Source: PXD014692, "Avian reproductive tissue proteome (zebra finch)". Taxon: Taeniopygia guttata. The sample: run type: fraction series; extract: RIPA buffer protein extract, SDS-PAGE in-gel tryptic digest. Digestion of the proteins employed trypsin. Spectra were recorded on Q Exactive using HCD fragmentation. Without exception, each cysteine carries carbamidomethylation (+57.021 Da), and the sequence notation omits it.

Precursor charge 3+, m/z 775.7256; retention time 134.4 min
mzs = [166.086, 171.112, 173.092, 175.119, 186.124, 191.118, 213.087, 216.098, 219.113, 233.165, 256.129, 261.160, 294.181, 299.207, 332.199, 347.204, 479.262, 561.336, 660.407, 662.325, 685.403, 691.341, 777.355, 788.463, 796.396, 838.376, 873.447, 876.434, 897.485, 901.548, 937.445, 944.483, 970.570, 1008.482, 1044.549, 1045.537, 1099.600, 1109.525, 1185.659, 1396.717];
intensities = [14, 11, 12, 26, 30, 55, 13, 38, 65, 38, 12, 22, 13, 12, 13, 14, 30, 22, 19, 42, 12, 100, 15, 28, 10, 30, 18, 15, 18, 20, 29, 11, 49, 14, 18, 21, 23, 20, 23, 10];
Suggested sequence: AFIGKPAPDFTATAVM(ox)PDGQFK, confident
Mods: oxidation on M16; Calculated mass: 2324.1511 Da; Precursor error: +1.7 ppm; Intensity explained: 61%; Bond coverage: 12 of 21
Assignments: 294.181 [y2 +FK], 479.262 [y4 +GQ], 691.341 [y6 +PD], 838.376 [y7 +M(ox)], 937.445 [y8 +V], 1008.482 [y9 +A], 1109.525 [y10 +T], 219.113 [b2 +AF], 332.199 [b3 +I], 685.403 [b7], 897.485 [b9 +PD], 1044.549 [b10 +F], 873.447 [y8-CH4SO], 944.483 [y9-CH4SO], 1045.537 [y10-CH4SO], 191.118 [a2], 171.112 [int. IG], 173.092 [int. TA], 186.124 [int. GK], 213.087 [int. PD], 233.165 [int. FI-CO], 261.160 [int. FI], 299.207 [int. IGK]